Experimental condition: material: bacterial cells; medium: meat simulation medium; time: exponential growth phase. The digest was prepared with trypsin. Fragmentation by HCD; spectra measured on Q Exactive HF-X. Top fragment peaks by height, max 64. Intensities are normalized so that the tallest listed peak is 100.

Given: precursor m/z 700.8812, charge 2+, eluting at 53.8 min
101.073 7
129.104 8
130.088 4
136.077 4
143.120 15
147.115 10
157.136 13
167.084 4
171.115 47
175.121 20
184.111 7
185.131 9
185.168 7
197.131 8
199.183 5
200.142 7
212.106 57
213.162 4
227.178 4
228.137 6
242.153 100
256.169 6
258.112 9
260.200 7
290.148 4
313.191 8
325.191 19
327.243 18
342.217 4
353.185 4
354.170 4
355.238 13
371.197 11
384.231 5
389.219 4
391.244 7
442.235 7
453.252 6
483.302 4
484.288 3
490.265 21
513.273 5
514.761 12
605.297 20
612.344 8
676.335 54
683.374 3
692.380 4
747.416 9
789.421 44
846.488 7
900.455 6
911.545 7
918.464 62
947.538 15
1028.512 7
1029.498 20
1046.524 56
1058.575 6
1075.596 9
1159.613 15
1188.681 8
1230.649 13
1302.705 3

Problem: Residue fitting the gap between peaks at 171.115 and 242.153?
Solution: The step is 71.038; alanine (A) has residue mass 71.037 and matches it.

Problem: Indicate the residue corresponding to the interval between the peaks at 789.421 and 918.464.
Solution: Subtraction gives 129.043, which matches the residue mass of glutamate (E) (129.043).

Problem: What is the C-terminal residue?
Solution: Arginine [R].

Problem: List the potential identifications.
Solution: VAALQEIADTVDR (secure, 99%)

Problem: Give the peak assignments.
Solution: imm(Q) 101.073 | a2 143.120 | internal AL-CO 157.136 | b2 171.115 | y1 175.121 | internal AL 185.131 | b3 242.153 | internal AAL 256.169 | internal QE 258.112 | y2 290.148 | internal ALQ 313.191 | a4 327.243 | internal LQE-H2O 353.185 | b4 355.238 | internal LQE 371.197 | internal AALQ 384.231 | y3 389.219 | internal ALQE 442.235 | b5 483.302 | y4 490.265 | y9-H2O++ 514.761 | y5 605.297 | b6 612.344 | y6 676.335 | y7 789.421 | y8-H2O 900.455 | y8 918.464 | y9-H2O 1028.512 | y9-NH3 1029.498 | y9 1046.524 | y10 1159.613 | y11 1230.649